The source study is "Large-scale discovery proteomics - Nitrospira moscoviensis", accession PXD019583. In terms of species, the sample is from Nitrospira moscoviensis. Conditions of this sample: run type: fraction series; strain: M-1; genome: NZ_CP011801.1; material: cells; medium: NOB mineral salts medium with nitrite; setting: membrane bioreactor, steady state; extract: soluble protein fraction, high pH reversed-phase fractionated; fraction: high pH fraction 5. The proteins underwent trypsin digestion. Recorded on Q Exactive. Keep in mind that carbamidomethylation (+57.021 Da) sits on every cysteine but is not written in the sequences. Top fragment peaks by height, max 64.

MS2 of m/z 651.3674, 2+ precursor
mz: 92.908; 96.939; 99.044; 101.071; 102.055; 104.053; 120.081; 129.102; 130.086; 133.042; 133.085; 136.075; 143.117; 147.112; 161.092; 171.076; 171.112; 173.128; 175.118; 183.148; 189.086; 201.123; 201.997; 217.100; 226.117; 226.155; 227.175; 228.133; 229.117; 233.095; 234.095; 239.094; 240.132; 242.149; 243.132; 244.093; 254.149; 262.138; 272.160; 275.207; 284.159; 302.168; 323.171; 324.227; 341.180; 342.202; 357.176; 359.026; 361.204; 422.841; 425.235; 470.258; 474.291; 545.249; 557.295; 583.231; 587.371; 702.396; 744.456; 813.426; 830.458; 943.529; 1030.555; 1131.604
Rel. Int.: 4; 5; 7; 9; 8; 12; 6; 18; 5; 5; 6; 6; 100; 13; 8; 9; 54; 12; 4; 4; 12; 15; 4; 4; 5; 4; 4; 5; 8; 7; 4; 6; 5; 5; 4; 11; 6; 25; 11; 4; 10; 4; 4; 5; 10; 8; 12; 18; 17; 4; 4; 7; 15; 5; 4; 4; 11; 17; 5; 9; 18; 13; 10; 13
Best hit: AVTSLQDLLVDK
Estimated probability: 99%
Mods: none
Formula: C57H100N14O20
Calculated monoisotopic mass: 1300.7238 Da
Bonds covered: 10 of 11
Protein: Protein translocase subunit SecD (secD, A0A0K2GGE0)
Residues: 75-86
Species: Nitrospira moscoviensis
Order taken from the database: A1-V2
Fragment annotation:
y1	147.112
y2	262.138
y3	361.204
y4	474.291
y5	587.371
y6	702.396
y7	830.458
y8	943.529
y9	1030.555
y10	1131.604
b2	171.112
b3	272.160
y1-H2O	129.102
y1-NH3	130.086
y7-NH3	813.426
b3-H2O	254.149
b4-H2O	341.180
a2	143.117
internal TS-CO	161.092
internal TS-H2O	171.076
internal VT-CO	173.128
internal TS	189.086
internal VT	201.123
internal LL	227.175
internal DL	229.117
internal LQ	242.149
internal QD	244.093
internal TSL-H2O	284.159
internal TSL	302.168
internal DLL	342.202
internal LQD	357.176
internal LQDL	470.258
Imm-Q	101.071